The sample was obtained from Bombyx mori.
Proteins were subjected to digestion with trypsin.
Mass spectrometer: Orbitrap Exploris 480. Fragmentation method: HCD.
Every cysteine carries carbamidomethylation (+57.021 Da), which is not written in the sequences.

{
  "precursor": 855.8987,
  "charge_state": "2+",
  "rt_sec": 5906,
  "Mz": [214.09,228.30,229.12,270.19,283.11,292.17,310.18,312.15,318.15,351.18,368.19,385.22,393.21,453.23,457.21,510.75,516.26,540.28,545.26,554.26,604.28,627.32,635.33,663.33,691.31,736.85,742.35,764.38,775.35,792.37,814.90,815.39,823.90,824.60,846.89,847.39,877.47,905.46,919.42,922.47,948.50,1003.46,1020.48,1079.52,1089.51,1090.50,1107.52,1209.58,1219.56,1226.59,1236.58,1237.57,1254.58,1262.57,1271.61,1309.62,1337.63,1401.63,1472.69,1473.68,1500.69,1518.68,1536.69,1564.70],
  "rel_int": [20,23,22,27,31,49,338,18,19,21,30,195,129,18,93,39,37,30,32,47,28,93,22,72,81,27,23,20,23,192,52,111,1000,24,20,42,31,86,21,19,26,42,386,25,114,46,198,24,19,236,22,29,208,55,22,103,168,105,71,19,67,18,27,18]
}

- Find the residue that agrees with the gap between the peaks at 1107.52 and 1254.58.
  The residue matching the gap of 147.06 is phenylalanine (F), residue mass 147.07.

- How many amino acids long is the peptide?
  Length: 13 residues.

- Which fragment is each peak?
  internal-LD 229.12 | b2 270.19 | y2-H2O 292.17 | y2 310.18 | b3-NH3 368.19 | b3 385.22 | y3-CH4SO 393.21 | b7++ 453.23 | y3 457.21 | b8++ 510.75 | b4 516.26 | b9-H2O++ 545.26 | b9++ 554.26 | y4 604.28 | y5-CH4SO 627.32 | a5 635.33 | b5 663.33 | y5 691.31 | y6-CH4SO 742.35 | a6 764.38 | b6-NH3 775.35 | b6 792.37 | precursor-CH4SO++ 823.90 | precursor-H2O++ 846.89 | precursor-NH3++ 847.39 | a7 877.47 | b7 905.46 | y7 919.42 | b8-NH3 1003.46 | b8 1020.48 | a9 1079.52 | b9-H2O 1089.51 | b9-NH3 1090.50 | b9 1107.52 | a10 1226.59 | b10-H2O 1236.58 | b10-NH3 1237.57 | b10 1254.58 | b11-CH4SO 1337.63 | b11 1401.63 | b12-CH4SO 1500.69 | y12-H2O 1536.69 | b12 1564.70

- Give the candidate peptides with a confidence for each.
  RLDMFELDSFM[Oxidation]YK [0.99]

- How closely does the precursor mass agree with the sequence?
  Taking 855.8969 as the calculated m/z, the error equals +2.1 ppm.

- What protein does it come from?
  Sex-specific storage-protein 1 (SP1, P09179), residues 550 to 562; the same sequence is also encoded elsewhere (other genes: 1).